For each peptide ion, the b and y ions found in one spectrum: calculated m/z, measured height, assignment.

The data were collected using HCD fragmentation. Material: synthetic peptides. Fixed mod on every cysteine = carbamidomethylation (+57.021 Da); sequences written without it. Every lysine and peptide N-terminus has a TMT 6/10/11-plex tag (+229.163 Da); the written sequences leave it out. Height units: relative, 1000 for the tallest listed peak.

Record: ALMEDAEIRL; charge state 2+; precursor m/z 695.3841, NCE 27
mz=288.2030 int=70 <y2>
mz=301.2073 int=170 <b1>
mz=401.2871 int=1000 <y3>
mz=414.2914 int=120 <b2>
mz=545.3318 int=70 <b3>
mz=601.3668 int=820 <y5>
mz=629.8368 int=420 <b9²⁺>
mz=674.3745 int=140 <b4>
mz=716.3937 int=90 <y6>
mz=789.4014 int=690 <b5>
mz=845.4363 int=40 <y7>
mz=860.4385 int=50 <b6>
mz=976.4768 int=60 <y8>
mz=989.4811 int=530 <b7>
mz=1089.5609 int=70 <y9>
mz=1102.5652 int=40 <b8>

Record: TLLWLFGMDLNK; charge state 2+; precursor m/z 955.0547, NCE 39
mz=331.2179 int=580 <b1>
mz=376.2757 int=280 <y1>
mz=444.3019 int=870 <b2>
mz=490.3187 int=250 <y2>
mz=557.3860 int=1000 <b3>
mz=603.4027 int=390 <y3>
mz=718.4297 int=140 <y4>
mz=743.4653 int=510 <b4>
mz=849.4702 int=70 <y5>
mz=856.5494 int=300 <b5>
mz=906.4916 int=280 <y6>
mz=1003.6178 int=80 <b6>
mz=1053.5601 int=280 <y7>
mz=1060.6393 int=80 <b7>
mz=1166.6440 int=200 <y8>
mz=1191.6798 int=20 <b8>
mz=1306.7067 int=80 <b9>
mz=1352.7234 int=140 <y9>
mz=1419.7908 int=10 <b10>
mz=1465.8075 int=50 <y10>
mz=1533.8337 int=10 <b11>
mz=1578.8915 int=20 <y11>

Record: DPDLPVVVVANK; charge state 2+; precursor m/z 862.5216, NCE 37
mz=345.1971 int=690 <b1>
mz=376.2757 int=160 <y1>
mz=442.2499 int=20 <b2>
mz=490.3187 int=190 <y2>
mz=557.2769 int=1000 <b3>
mz=561.3558 int=280 <y3>
mz=660.4242 int=220 <y4>
mz=670.3609 int=310 <b4>
mz=759.4926 int=170 <y5>
mz=767.4137 int=60 <b5>
mz=858.5610 int=110 <y6>
mz=866.4821 int=150 <b6>
mz=957.6295 int=30 <y7>
mz=965.5505 int=140 <b7>
mz=1054.6823 int=210 <y8>
mz=1064.6189 int=90 <b8>
mz=1163.6874 int=40 <b9>
mz=1167.7662 int=70 <y9>
mz=1234.7245 int=20 <b10>
mz=1379.8459 int=90 <y11>

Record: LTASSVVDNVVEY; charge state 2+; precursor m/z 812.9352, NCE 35
mz=182.0812 int=170 <y1>
mz=311.1237 int=50 <y2>
mz=343.2543 int=270 <b1>
mz=410.1922 int=30 <y3>
mz=515.3391 int=140 <b3>
mz=602.3711 int=190 <b4>
mz=689.4031 int=690 <b5>
mz=788.4716 int=1000 <b6>
mz=887.5400 int=300 <b7>
mz=1002.5669 int=470 <b8>
mz=1116.6099 int=400 <b9>
mz=1215.6782 int=80 <b10>
mz=1314.7467 int=10 <b11>

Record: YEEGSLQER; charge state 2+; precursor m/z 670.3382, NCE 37
mz=175.1190 int=980 <y1>
mz=304.1616 int=100 <y2>
mz=393.2336 int=300 <b1>
mz=432.2201 int=80 <y3>
mz=522.2761 int=360 <b2>
mz=545.3042 int=70 <y4>
mz=632.3362 int=70 <y5>
mz=651.3187 int=330 <b3>
mz=689.3577 int=550 <y6>
mz=708.3402 int=330 <b4>
mz=795.3722 int=1000 <b5>
mz=818.4003 int=440 <y7>
mz=908.4563 int=520 <b6>
mz=947.4429 int=430 <y8>
mz=1036.5149 int=340 <b7>
mz=1165.5575 int=420 <b8>

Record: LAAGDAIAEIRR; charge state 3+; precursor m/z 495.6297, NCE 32
mz=175.1190 int=280 <y1>
mz=222.6557 int=190 <y3²⁺>
mz=287.1770 int=10 <y4²⁺>
mz=322.6956 int=70 <y5²⁺>
mz=331.2201 int=10 <y2>
mz=343.2543 int=70 <b1>
mz=379.2376 int=50 <y6²⁺>
mz=414.2914 int=80 <b2>
mz=414.7561 int=800 <y7²⁺>
mz=444.3041 int=50 <y3>
mz=472.2696 int=30 <y8²⁺>
mz=485.3285 int=100 <b3>
mz=500.7803 int=20 <y9²⁺>
mz=536.2989 int=50 <y10²⁺>
mz=542.3500 int=90 <b4>
mz=571.8174 int=210 <y11²⁺>
mz=573.3467 int=70 <y4>
mz=644.3839 int=200 <y5>
mz=655.8851 int=320 <b11²⁺>
mz=657.3769 int=1000 <b5>
mz=728.4140 int=670 <b6>
mz=757.4679 int=30 <y6>
mz=828.5050 int=30 <y7>
mz=841.4981 int=90 <b7>
mz=912.5352 int=40 <b8>
mz=1000.5534 int=20 <y9>
mz=1041.5778 int=80 <b9>
mz=1071.5906 int=10 <y10>
mz=1142.6277 int=10 <y11>
mz=1154.6619 int=20 <b10>

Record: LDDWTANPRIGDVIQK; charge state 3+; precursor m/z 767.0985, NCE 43
mz=343.2543 int=270 <b1>
mz=376.2757 int=670 <y1>
mz=458.2812 int=450 <b2>
mz=504.3343 int=400 <y2>
mz=573.3082 int=1000 <b3>
mz=617.4184 int=210 <y3>
mz=627.8902 int=80 <y9²⁺>
mz=649.8382 int=40 <b9²⁺>
mz=716.4868 int=250 <y4>
mz=720.4302 int=30 <y11²⁺>
mz=759.3875 int=170 <b4>
mz=792.4044 int=220 <b12²⁺>
mz=831.5137 int=40 <y5>
mz=860.4351 int=170 <b5>
mz=863.9937 int=100 <y13²⁺>
mz=888.5352 int=140 <y6>
mz=898.4807 int=30 <b14²⁺>
mz=921.5072 int=40 <y14²⁺>
mz=931.4723 int=100 <b6>
mz=1001.6193 int=40 <y7>
mz=1045.5151 int=130 <b7>

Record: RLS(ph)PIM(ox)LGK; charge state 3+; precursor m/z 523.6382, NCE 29
mz=193.6393 int=50 <b1²⁺>
mz=250.1813 int=40 <b2²⁺>
mz=333.6805 int=510 <b3²⁺>
mz=347.2120 int=190 <y4²⁺>
mz=376.2757 int=190 <y1>
mz=386.2713 int=50 <b1>
mz=403.7540 int=40 <y5²⁺>
mz=433.2972 int=700 <y2>
mz=438.7489 int=720 <b5²⁺>
mz=452.2804 int=1000 <y6²⁺>
mz=499.3554 int=20 <b2>
mz=512.2666 int=740 <b6²⁺>
mz=546.3813 int=820 <y3>
mz=568.8087 int=170 <b7²⁺>
mz=597.3194 int=40 <b8²⁺>
mz=666.3538 int=30 <b3>
mz=693.4167 int=350 <y4>
mz=876.4906 int=20 <b5>
mz=903.5535 int=170 <y6>

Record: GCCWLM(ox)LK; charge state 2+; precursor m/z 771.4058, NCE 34
mz=287.1917 int=250 <b1>
mz=376.2757 int=1000 <y1>
mz=447.2223 int=260 <b2>
mz=489.3598 int=480 <y2>
mz=607.2530 int=350 <b3>
mz=636.3952 int=250 <y3>
mz=749.4792 int=140 <y4>
mz=793.3323 int=480 <b4>
mz=906.4163 int=590 <b5>
mz=935.5586 int=40 <y5>
mz=1053.4518 int=120 <b6>
mz=1095.5892 int=40 <y6>
mz=1166.5358 int=90 <b7>
mz=1255.6199 int=40 <y7>

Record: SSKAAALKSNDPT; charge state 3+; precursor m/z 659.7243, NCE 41
mz=217.1183 int=1000 <y2>
mz=317.2022 int=286 <b1>
mz=332.1452 int=57 <y3>
mz=381.2497 int=200 <b3²⁺>
mz=404.2343 int=114 <b2>
mz=416.7683 int=314 <b4²⁺>
mz=452.2868 int=543 <b5²⁺>
mz=487.8054 int=628 <b6²⁺>
mz=544.3474 int=371 <b7²⁺>
mz=761.4922 int=86 <b3>
mz=823.5139 int=57 <b10²⁺>
mz=830.9854 int=57 <y12²⁺>
mz=832.5293 int=114 <b4>
mz=881.0273 int=143 <b11²⁺>
mz=890.4781 int=57 <y6>
mz=903.5664 int=171 <b5>
mz=974.6035 int=143 <b6>
mz=1003.5621 int=57 <y7>
mz=1074.5992 int=29 <y8>
mz=1087.6876 int=86 <b7>
mz=1145.6364 int=29 <y9>
mz=1216.6735 int=57 <y10>

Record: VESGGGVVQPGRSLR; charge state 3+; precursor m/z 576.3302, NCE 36
mz=175.1190 int=590 <y1>
mz=288.2030 int=40 <y2>
mz=329.2386 int=200 <b1>
mz=343.2088 int=250 <y6²⁺>
mz=375.2350 int=110 <y3>
mz=407.2381 int=80 <y7²⁺>
mz=456.7723 int=100 <y8²⁺>
mz=458.2812 int=170 <b2>
mz=506.3065 int=10 <y9²⁺>
mz=545.3132 int=50 <b3>
mz=563.3280 int=40 <y11²⁺>
mz=588.3576 int=30 <y5>
mz=591.8387 int=100 <y12²⁺>
mz=602.3347 int=50 <b4>
mz=635.3547 int=430 <y13²⁺>
mz=659.3562 int=90 <b5>
mz=676.8778 int=80 <b12²⁺>
mz=685.4104 int=370 <y6>
mz=699.8760 int=440 <y14²⁺>
mz=716.3776 int=1000 <b6>
mz=720.3939 int=120 <b13²⁺>
mz=776.9359 int=290 <b14²⁺>
mz=813.4689 int=90 <y7>
mz=815.4460 int=890 <b7>
mz=912.5374 int=50 <y8>
mz=914.5145 int=250 <b8>
mz=1042.5730 int=70 <b9>

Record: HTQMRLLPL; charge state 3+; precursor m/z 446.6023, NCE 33
mz=184.1182 int=20 <b1²⁺>
mz=229.1547 int=490 <y2>
mz=234.6420 int=20 <b2²⁺>
mz=298.6713 int=20 <b3²⁺>
mz=367.2291 int=90 <b1>
mz=442.2421 int=450 <b5²⁺>
mz=468.2768 int=30 <b2>
mz=498.7841 int=510 <b6²⁺>
mz=555.3262 int=1000 <b7²⁺>
mz=596.3354 int=20 <b3>
mz=742.4644 int=40 <y6>
mz=870.5229 int=10 <y7>